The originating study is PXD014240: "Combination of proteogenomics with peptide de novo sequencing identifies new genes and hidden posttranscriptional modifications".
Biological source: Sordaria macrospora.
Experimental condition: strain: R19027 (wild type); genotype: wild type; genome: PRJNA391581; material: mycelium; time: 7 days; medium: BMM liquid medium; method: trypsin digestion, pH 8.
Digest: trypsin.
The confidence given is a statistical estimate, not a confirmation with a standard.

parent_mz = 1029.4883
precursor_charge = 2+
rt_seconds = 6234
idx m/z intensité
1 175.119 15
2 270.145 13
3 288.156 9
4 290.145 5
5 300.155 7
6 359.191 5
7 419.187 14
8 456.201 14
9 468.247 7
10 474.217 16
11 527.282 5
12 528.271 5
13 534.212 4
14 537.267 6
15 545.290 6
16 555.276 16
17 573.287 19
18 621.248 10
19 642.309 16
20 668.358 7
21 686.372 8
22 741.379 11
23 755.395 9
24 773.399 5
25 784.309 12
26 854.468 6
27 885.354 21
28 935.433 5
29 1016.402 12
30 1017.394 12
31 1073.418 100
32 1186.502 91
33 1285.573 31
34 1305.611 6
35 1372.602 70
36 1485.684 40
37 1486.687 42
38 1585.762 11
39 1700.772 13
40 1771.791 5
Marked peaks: y_1 (175.12), b_3-H2O (270.15), b_3 (288.16), y_2 (290.15), LAD internal (300.16), b_4 (359.19), y_3 (419.19), b_5 (474.22), y_4 (534.21), a_6 (545.29), b_6-H2O (555.28), b_6 (573.29), y_5 (621.25), b_7-H2O (668.36), b_7 (686.37), b_8-H2O (755.40), b_8 (773.40), y_6 (784.31), b_9-H2O (854.47), y_7 (885.35), y_8 (1016.40), y_9 (1073.42), y_10 (1186.50), y_11 (1285.57), y_12 (1372.60), y_13 (1485.68), y_13 isotope (1486.69)
Best hit: SSLADVLSVIGMTYSDEDR
Confidence: very high, 99%
Modified residues: none | Molecular formula: C86H140N22O34S | Intensity explained: 84% | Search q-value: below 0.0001 | Protein: 26S proteasome regulatory subunit RPN1 (SMACR_04798, A0A8S9A7L0) | Location: 123-141 | Organism: Sordaria macrospora | Observed mass: 2056.962 Da